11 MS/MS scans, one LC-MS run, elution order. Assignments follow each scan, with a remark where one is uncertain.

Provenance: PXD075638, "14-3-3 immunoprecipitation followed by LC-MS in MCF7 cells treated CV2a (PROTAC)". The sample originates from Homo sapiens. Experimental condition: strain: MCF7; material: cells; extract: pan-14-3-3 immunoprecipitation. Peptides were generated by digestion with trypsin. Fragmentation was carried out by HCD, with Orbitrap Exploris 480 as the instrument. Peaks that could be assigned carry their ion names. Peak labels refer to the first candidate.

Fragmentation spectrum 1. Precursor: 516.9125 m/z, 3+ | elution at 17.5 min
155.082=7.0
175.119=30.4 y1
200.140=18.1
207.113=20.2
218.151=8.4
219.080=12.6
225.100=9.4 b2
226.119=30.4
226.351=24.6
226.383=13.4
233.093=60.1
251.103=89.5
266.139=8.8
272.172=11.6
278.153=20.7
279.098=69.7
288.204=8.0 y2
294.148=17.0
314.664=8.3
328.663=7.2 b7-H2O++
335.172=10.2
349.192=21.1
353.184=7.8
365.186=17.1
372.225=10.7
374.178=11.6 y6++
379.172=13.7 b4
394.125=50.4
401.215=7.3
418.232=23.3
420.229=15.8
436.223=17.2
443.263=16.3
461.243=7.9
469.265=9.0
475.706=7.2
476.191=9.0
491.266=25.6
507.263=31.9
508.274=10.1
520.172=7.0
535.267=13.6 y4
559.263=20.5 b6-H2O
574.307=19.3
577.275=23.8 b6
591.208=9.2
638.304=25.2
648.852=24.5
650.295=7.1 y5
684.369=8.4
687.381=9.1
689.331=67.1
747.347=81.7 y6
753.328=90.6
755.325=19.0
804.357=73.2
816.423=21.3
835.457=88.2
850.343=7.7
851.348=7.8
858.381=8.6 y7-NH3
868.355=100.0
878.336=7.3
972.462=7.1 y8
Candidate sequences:
#1 HSPGPTPQPDC(+57.02)SLR (99%)
Intensity explained: 16%
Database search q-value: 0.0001
Stretches of unproven order: H1-S2, P3-G4, P5-T6, P7-Q8, C11-S12

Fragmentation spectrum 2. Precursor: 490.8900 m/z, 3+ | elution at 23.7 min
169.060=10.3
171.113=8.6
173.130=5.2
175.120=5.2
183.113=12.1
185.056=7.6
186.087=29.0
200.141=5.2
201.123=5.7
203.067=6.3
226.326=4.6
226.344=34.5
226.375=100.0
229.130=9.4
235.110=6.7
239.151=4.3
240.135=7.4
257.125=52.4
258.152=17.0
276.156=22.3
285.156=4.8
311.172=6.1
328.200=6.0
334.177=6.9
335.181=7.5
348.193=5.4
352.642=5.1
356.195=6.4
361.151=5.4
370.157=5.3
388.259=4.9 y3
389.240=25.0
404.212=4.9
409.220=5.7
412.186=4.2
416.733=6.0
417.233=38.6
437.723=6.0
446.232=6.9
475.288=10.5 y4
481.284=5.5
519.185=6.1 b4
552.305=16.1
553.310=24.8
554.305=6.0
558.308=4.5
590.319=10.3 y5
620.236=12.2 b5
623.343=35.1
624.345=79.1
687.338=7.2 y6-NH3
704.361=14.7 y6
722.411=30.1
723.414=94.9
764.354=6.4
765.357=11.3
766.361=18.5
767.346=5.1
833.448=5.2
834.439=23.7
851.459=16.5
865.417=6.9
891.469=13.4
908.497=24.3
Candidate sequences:
#1 DC(+57.02)KDTFNDSLQK (90%)
Intensity explained: 7%
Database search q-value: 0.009
Stretches of unproven order: D1-D4, L10-K12
Probable co-eluting peptide: AGQVAYLEK/2 at m/z 489.77, with 257.125 b3 | 276.156 y2 | 356.195 b4 | 389.240 y3 | 552.305 y4 | 623.343 y5 | 722.411 y6

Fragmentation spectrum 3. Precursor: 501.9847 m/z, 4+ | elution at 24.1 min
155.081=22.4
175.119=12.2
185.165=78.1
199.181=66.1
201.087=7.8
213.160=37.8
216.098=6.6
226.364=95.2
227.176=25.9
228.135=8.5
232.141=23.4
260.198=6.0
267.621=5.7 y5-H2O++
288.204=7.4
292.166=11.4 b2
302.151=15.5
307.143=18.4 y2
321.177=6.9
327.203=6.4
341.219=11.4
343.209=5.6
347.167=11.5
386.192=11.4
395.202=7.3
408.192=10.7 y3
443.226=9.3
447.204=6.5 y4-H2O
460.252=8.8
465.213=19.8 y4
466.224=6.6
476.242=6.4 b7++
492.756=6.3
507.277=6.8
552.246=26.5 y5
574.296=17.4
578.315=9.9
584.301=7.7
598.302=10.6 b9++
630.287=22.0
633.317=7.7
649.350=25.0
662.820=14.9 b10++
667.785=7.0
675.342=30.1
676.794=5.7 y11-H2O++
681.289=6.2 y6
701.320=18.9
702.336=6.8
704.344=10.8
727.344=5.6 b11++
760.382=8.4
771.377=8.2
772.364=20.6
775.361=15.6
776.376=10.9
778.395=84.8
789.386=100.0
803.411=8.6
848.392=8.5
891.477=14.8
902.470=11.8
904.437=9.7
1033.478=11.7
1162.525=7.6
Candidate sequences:
#1 YKTELC(+57.02)RPFEESGTC(+57.02)K (90%)
Intensity explained: 13%
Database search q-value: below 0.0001
Stretches of unproven order: Y1-K2, T3-R7, P8-F9, C15-K16
Probable co-eluting peptide: LLEAASVSSK/2 at m/z 502.78, with 227.176 b2 | 321.177 y3 | 507.277 y5 | 578.315 y6 | 649.350 y7 | 778.395 y8 | 891.477 y9

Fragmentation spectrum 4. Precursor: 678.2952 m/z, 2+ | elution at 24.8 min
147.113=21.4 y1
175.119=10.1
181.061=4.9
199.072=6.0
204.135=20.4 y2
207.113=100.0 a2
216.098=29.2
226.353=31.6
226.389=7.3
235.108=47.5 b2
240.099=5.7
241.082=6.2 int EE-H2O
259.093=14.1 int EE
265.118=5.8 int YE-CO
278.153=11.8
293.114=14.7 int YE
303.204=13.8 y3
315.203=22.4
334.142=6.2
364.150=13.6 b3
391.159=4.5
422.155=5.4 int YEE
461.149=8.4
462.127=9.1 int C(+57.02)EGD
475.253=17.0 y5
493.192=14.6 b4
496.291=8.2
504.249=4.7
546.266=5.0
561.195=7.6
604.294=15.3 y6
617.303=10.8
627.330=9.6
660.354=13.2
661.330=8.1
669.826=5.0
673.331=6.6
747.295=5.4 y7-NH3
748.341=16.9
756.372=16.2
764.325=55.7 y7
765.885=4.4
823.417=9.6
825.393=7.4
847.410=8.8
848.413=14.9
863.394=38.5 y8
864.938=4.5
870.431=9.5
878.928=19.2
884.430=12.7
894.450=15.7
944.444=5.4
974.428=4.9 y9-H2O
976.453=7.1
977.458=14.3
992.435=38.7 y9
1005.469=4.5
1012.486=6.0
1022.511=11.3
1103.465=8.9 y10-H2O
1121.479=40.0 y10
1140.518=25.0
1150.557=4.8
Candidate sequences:
#1 AYEEVC(+57.02)EGDVGK (99%)
Intensity explained: 53%
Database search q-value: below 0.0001
Stretches of unproven order: A1-Y2, G8-D9
Probable co-eluting peptide: SQYEVMAEQNR/2 at m/z 677.81, with 175.119 y1 | 216.098 b2 | 546.266 y4 | 617.303 y5 | 748.341 y6 | 847.410 y7 | 976.453 y8

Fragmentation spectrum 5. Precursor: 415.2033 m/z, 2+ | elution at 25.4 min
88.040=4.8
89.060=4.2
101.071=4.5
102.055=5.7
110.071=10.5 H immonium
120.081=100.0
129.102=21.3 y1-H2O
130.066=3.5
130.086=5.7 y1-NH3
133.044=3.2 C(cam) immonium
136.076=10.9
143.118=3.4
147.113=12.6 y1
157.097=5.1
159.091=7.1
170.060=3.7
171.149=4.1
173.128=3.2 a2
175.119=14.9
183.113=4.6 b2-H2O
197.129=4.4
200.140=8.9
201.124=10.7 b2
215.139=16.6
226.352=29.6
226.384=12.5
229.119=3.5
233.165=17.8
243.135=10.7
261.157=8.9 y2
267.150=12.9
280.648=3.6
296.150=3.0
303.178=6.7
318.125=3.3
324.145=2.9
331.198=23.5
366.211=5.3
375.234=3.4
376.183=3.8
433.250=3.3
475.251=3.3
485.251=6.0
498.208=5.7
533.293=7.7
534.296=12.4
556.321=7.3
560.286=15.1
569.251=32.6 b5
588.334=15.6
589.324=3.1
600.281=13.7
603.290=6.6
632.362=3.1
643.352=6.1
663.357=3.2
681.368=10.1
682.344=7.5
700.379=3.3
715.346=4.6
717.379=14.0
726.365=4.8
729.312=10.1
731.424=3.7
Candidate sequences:
#1 SIHAC(+57.02)NK (70%)
#2 something unlisted (30%)

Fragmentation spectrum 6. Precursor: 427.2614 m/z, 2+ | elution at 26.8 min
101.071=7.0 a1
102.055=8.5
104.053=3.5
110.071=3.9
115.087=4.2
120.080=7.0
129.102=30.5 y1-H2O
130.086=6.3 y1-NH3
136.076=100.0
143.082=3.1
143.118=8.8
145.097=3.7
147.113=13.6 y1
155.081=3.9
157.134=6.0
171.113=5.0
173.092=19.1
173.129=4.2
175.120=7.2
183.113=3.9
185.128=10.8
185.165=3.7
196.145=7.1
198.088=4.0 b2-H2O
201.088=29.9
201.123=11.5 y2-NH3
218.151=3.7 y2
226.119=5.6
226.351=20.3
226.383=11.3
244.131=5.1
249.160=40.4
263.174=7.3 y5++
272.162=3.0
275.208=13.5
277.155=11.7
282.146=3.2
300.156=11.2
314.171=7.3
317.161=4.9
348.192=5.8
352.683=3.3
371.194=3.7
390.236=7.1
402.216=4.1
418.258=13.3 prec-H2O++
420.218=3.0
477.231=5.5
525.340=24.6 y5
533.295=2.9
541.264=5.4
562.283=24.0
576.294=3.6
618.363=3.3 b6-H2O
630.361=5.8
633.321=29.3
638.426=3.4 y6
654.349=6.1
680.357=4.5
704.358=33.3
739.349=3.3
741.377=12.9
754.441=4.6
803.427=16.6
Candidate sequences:
#1 QSLPPLAK (90%)
Intensity explained: 19%
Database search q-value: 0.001
Stretches of unproven order: Q1-S2, P4-L6
Probable co-eluting peptide: YLAEVAAGDDKK/3 at m/z 427.22, with 275.208 y2 | 277.155 b2 | 348.192 b3 | 390.236 y3 | 562.283 y5 | 633.321 y6 | 704.358 y7 | 803.427 y8

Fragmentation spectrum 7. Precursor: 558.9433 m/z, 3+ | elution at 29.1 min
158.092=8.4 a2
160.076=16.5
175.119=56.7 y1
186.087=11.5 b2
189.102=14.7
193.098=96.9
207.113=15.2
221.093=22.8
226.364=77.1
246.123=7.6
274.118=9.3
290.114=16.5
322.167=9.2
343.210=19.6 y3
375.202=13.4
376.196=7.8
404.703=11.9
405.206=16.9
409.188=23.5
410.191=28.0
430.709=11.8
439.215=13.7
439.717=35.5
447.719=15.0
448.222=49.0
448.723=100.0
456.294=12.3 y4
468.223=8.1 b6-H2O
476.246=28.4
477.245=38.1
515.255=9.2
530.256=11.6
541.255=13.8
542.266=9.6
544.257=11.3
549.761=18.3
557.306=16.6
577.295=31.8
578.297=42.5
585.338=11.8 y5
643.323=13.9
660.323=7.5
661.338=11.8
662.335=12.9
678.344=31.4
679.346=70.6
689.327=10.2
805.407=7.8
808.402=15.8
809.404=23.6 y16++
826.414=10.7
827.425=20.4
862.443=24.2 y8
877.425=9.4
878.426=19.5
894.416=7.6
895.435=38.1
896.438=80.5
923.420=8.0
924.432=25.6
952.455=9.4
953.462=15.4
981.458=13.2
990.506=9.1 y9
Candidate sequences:
#1 GQGATAAQQGGYEIPAR (90%)
Intensity explained: 13%
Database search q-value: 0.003
Stretches of unproven order: G3-Q8, G10-Y12, P15-A16

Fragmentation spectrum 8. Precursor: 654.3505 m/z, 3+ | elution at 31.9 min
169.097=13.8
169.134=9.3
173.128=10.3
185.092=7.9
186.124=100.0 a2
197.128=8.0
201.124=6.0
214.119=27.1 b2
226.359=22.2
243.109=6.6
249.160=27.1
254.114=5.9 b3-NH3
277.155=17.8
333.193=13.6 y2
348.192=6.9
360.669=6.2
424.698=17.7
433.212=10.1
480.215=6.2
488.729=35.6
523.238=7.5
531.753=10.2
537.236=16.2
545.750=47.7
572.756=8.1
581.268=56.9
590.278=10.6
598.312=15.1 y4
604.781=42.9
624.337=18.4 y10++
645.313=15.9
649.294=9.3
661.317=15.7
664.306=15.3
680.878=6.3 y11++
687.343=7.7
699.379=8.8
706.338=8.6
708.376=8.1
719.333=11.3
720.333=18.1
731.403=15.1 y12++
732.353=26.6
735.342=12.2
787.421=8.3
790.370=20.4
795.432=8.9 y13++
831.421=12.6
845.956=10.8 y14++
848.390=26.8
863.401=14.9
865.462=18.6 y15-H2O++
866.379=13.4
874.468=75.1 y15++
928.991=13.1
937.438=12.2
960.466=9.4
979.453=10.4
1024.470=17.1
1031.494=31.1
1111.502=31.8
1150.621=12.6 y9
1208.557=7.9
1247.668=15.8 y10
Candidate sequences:
#1 NVGTQTLPARPLDHQWK (99%)
Intensity explained: 30%
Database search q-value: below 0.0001
Stretches of unproven order: N1-V2, A9-D13, H14-Q15, W16-K17

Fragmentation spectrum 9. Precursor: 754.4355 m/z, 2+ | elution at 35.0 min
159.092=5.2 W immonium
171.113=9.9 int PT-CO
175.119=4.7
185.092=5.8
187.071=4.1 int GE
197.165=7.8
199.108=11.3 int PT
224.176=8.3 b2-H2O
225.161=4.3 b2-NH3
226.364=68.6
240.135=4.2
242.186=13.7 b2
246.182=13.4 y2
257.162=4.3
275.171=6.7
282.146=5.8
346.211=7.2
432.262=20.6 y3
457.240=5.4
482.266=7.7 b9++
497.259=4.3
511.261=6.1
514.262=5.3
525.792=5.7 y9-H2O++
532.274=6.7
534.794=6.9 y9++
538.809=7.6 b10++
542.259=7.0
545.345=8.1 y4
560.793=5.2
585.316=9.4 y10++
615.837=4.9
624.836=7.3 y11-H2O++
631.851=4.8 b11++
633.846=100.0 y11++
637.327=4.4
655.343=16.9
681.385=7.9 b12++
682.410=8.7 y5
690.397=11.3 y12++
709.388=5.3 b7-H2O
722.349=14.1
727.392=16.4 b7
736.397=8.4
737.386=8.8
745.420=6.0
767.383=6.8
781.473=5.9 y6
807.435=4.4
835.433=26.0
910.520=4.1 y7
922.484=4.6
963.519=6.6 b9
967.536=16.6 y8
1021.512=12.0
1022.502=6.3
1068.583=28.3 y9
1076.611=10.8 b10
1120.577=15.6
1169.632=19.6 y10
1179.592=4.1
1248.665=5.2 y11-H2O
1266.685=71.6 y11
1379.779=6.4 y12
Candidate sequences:
#1 KLPTTGEVHIWVK (99%)
Intensity explained: 61%
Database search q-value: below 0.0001
Stretches of unproven order: none

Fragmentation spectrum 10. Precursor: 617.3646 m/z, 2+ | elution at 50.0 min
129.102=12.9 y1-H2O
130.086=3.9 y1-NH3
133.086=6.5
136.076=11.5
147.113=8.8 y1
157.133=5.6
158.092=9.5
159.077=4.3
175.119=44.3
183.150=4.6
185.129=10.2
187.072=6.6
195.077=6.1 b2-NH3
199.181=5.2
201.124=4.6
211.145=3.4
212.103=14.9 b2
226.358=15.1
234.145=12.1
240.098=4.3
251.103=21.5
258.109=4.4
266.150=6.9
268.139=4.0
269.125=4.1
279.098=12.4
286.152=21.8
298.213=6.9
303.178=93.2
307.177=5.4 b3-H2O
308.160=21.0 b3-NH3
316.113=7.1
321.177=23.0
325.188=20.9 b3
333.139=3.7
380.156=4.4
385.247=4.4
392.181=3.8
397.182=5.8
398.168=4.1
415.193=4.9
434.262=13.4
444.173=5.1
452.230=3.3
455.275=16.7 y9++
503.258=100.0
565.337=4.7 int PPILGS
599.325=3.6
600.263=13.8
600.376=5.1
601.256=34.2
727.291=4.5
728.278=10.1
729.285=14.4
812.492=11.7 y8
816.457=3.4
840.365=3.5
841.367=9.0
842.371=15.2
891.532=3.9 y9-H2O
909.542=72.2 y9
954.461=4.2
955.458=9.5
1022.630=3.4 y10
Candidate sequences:
#1 NPLPPILGSPTK (90%)
Intensity explained: 25%
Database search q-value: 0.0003
Stretches of unproven order: N1-P2, P5-T11

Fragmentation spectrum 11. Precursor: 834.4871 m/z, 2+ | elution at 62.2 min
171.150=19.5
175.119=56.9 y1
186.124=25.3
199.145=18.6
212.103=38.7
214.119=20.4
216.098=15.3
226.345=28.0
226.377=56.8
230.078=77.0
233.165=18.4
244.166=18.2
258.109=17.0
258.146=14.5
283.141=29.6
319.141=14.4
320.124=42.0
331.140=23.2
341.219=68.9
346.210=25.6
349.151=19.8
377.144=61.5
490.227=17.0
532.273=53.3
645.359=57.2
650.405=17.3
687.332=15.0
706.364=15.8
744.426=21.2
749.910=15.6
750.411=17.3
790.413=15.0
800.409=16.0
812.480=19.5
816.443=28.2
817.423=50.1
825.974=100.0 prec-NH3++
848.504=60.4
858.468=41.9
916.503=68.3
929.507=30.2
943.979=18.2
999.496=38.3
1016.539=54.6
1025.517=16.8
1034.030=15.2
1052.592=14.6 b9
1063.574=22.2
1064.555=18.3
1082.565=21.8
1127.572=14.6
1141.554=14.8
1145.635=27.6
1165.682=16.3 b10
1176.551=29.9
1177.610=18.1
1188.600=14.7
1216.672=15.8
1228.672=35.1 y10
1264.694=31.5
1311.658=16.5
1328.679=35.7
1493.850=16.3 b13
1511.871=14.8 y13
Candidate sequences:
#1 RLGIPEC(+57.02)ILLVTQR (90%)
Intensity explained: 13%
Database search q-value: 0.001
Stretches of unproven order: L2-I4, P5-L9, V11-Q13
Probable co-eluting peptide: EGAFSNFPISEETIK/2 at m/z 834.91, with 258.109 b3 | 706.364 y6 | 916.503 y8 | 1063.574 y9 | 1177.610 y10